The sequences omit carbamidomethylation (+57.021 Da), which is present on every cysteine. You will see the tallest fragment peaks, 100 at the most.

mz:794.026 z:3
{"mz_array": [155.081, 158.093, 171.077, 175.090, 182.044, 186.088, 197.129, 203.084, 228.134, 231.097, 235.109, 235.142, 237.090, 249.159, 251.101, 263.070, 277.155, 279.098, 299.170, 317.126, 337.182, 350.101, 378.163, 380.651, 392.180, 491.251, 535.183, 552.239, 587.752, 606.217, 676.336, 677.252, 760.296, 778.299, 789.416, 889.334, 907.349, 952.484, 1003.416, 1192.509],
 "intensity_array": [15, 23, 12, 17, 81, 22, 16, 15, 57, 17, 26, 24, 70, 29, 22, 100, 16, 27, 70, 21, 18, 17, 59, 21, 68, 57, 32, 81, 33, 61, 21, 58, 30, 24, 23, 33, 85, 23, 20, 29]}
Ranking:
* DM[Oxidation]SGQAATELTAYLDYVINAMS (confidence 90%)
PTMs: oxidation on M2
Formula: C101H158N24O38S2
Calculated mass: 2379.0610 Da
Intensity explained: 57%
Observed mass: 2379.056 Da
Order taken from the database: D1-M2, G4-Q5, L10-A12, Y13-A20, M21-S22
Marked peaks: y2 = 237.09; b2 = 263.07; int. INA = 299.17; int. NAM = 317.13; b3 = 350.10; int. DYV = 378.16; int. YLD = 392.18; int. LDYV = 491.25; b5 = 535.18; b6 = 606.22; b7 = 677.25; b8-H2O = 760.30; b8 = 778.30; b9-H2O = 889.33; b9 = 907.35; b10-NH3 = 1003.42; b12 = 1192.51

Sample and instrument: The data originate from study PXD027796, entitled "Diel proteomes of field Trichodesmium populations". Conditions of this sample: organism: Trichodesmium; material: colonies of mixed morphology; setting: open ocean surface, subtropical Atlantic; extract: SDS protein extract, tryptic digest. The protein sample was treated with trypsin for digestion. The data come from Q Exactive HF.